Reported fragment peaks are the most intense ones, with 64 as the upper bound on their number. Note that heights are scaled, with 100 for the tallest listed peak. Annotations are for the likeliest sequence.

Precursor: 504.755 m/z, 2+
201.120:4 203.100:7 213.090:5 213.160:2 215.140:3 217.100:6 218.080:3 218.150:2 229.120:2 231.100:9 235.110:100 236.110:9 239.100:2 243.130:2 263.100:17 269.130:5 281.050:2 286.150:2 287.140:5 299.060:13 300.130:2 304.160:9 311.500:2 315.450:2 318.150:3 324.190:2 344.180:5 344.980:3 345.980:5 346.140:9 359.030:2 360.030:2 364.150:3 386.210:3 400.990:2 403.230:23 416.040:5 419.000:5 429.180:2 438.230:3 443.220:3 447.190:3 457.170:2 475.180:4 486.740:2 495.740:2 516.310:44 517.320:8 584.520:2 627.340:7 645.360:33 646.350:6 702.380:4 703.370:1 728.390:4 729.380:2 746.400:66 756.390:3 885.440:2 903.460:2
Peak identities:
213.16 internal LV
235.11 a2
263.10 b2
286.15 y2-H2O
287.14 y2-NH3
304.16 y2
344.18 internal TEL
346.14 b3-H2O
364.15 b3
386.21 y3-NH3
403.23 y3
438.23 y7-H2O^2
475.18 b4-H2O
495.74 prec-H2O^2
516.31 y4
627.34 y5-H2O
645.36 y5
728.39 y6-H2O
729.38 y6-NH3
746.40 y6
Candidate sequences:
  DFTELVER - confident
Formula: C44H69N11O16
Explained intensity: 70%
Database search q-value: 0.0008

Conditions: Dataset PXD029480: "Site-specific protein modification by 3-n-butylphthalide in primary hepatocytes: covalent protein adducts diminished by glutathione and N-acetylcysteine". Taxon: Rattus norvegicus. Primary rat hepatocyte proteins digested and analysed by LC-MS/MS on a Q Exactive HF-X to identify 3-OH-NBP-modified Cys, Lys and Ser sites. Digested with trypsin. Acquired on Q Exactive HF-X.